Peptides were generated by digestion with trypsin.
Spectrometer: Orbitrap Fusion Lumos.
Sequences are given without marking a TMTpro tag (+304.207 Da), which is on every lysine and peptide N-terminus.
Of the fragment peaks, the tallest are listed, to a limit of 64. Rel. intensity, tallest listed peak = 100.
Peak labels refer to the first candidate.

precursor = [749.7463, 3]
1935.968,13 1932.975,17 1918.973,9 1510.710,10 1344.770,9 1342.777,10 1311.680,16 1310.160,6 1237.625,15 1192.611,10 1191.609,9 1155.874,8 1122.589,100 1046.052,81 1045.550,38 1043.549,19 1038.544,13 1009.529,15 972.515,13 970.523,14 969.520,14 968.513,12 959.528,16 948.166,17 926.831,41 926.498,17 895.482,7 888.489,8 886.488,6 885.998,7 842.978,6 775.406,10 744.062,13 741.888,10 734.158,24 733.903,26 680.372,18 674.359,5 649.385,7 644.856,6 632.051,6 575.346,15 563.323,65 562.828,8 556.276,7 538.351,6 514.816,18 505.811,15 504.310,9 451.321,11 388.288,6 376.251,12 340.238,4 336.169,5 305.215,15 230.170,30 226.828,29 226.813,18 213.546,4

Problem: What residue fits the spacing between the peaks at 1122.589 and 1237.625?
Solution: Taking the difference yields 115.036, in agreement with asparagine (N) with deamidation, residue mass 115.027.

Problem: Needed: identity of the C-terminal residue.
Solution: Residue: arginine (R).

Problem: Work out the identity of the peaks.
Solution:
mz,ion
674.36,y6
775.41,y7
888.49,y8
959.53,y9
1122.59,y10
1237.63,y11
1510.71,y14
505.81,b4++
563.32,b5++
644.86,b6++
680.37,b7++
744.06,precursor-NH3+++
305.22,cleaved tag

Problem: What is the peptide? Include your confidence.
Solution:
* KGSEN[Deamidated]YALTTNQGVR: 99%

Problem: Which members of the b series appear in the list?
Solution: b4, b5, b6 and b7.

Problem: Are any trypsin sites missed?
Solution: 1; cleavage was missed after K1.